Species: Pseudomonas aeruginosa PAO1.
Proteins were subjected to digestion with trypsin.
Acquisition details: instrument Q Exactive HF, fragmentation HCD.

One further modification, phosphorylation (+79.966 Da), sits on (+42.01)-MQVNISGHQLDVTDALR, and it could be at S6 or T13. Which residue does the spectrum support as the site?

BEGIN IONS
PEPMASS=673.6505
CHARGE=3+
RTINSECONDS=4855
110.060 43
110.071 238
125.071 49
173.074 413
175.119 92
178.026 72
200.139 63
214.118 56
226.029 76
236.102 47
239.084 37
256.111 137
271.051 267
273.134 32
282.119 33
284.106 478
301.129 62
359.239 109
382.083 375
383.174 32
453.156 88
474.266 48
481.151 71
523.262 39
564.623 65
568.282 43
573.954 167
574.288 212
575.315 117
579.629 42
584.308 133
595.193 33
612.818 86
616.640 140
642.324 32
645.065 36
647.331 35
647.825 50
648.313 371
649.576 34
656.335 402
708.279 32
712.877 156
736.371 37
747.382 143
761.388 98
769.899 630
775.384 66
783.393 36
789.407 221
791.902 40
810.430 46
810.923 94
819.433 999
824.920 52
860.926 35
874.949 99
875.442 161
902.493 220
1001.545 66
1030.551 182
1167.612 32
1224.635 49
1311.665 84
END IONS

It is on S6, making the peptide (+42.01)-MQVNIS(+79.97)GHQLDVTDALR. The evidence from y7 at 789.407, y8 at 902.493 and y9 at 1030.551 fits S6 and not T13.

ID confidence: 99%
Assignments: {"imm. H": 110.071, "y1": 175.119, "b2-H2O": 284.106, "y3": 359.239, "b3-H2O": 383.174, "y4": 474.266, "y5": 575.315, "y10(2+)": 584.308, "y11(2+)": 612.818, "y12-H3PO4(2+)": 647.331, "y7": 789.407, "y15-H3PO4(2+)": 810.430, "y8": 902.493, "y9": 1030.551, "y10": 1167.612, "y11": 1224.635}